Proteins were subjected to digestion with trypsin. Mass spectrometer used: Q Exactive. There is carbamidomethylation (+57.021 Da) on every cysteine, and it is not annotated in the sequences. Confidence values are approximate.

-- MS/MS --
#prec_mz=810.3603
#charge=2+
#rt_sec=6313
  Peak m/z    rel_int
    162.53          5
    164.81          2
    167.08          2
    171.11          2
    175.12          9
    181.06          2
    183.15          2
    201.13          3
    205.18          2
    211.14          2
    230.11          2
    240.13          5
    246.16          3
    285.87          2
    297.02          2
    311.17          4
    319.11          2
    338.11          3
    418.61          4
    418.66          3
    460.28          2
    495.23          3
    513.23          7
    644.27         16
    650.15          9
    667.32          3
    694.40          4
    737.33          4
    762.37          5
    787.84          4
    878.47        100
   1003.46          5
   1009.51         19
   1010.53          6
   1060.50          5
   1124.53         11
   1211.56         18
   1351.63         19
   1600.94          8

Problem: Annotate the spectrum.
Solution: 171.11 = b2; 175.12 = y1; 240.13 = b3-H3PO4; 246.16 = y2; 311.17 = b4-H3PO4; 338.11 = b3; 460.28 = y4; 513.23 = b6-H3PO4; 644.27 = b7-H3PO4; 694.40 = y6; 878.47 = y8; 1009.51 = y9; 1124.53 = y10; 1211.56 = y11; 1351.63 = y13-H3PO4

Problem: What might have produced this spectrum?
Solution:
- LGS[+79.9663]ASDMPSYATLAR, 99%

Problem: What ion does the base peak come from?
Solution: The peak at m/z 878.47 is y8: the last 8 residues (PSYATLAR), charge 1+.

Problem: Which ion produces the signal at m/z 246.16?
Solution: The peak at m/z 246.16 comes from y2, that is, the last 2 residues (AR), charge 1+.

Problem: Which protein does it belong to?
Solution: Catenin delta-2-like isoform X1 (LOC113117852, A0A6P6RBC5, Carassius auratus), residues 260 to 274 (not unique: other genes encoding it, 2).